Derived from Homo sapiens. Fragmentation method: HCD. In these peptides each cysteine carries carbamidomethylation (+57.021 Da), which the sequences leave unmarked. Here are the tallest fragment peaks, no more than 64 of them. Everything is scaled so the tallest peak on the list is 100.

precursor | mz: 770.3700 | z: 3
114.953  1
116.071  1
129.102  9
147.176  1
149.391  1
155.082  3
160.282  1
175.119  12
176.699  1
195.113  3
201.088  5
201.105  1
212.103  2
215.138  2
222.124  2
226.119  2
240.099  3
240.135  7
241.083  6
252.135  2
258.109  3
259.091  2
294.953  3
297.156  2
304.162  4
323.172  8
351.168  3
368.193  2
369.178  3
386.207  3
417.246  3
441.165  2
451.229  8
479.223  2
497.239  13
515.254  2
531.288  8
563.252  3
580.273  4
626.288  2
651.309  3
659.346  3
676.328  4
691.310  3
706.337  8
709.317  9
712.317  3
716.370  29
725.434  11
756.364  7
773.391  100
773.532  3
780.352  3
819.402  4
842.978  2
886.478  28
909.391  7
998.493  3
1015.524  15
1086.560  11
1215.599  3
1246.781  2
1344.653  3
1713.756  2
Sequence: Q[Deamidated]KQEPGPAQEEAELGGQNLER (0.90) / QKQ[Deamidated]EPGPAQEEAELGGQNLER (0.05)
Theoretical neutral mass: 2308.0931 Da
Explained intensity: 77%
Bonds covered: 14 of 20
Protein's organism: Homo sapiens
Observed mass: 2308.088 Da
Order taken from the database: Q1-Q3, P5-Q9
Peak labels, assuming the first: 773.391 -> y7+, 716.370 -> y6+, 886.478 -> y8+, 1015.524 -> y9+, 497.239 -> b4-H2O+, 175.119 -> y1+, 1086.560 -> y10+, 451.229 -> int(PGPAQ), 531.288 -> y4+, 323.172 -> int(PGPA), 240.135 -> b2-H2O+, 756.364 -> y7-NH3+, 241.083 -> int(EE-H2O), 201.088 -> int(EA), 304.162 -> y2+, 580.273 -> int(PGPAQE), 819.402 -> b8-H2O+, 258.109 -> int(QE), 386.207 -> b3+, 369.178 -> b3-NH3+, 659.346 -> y5+, 651.309 -> b6-H2O+, 1344.653 -> y12+, 240.099 -> int(QE-H2O), 712.317 -> b13++, 998.493 -> y9-NH3+, 417.246 -> y3+, 155.082 -> int(PG), 1215.599 -> y11+, 515.254 -> b4+, 368.193 -> b3-H2O+, 297.156 -> int(PAQ), 252.135 -> int(PGP), 259.091 -> int(EE), 226.119 -> int(GPA)